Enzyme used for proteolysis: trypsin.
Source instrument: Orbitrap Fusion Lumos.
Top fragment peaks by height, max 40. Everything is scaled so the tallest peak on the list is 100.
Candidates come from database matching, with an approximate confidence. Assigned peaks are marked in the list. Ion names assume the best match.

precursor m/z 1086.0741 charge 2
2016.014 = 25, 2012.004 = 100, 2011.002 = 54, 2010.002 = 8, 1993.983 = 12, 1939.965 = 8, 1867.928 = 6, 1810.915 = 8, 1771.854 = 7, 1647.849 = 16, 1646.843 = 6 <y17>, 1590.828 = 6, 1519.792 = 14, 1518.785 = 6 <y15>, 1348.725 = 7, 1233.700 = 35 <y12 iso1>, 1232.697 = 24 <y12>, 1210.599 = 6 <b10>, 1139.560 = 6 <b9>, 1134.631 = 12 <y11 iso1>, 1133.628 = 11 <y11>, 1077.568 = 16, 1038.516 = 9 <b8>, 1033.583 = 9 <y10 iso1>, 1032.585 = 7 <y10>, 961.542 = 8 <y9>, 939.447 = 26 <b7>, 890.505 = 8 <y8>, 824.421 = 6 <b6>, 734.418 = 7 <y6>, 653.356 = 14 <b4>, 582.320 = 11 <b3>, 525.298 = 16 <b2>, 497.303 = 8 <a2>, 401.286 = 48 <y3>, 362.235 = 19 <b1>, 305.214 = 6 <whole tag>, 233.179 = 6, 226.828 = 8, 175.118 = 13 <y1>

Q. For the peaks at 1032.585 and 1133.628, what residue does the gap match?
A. The gap amounts to 101.043; the matching residue is threonine (T) at residue mass 101.048.

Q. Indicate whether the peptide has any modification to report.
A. The answer is yes: a TMTpro tag on the N-terminus.

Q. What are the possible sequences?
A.
1. (+304.21)-GYGAGNDVTAAGVFADLLR, probability 99%

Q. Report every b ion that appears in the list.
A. b1, b2, b3, b4, b6, b7, b8, b9 and b10.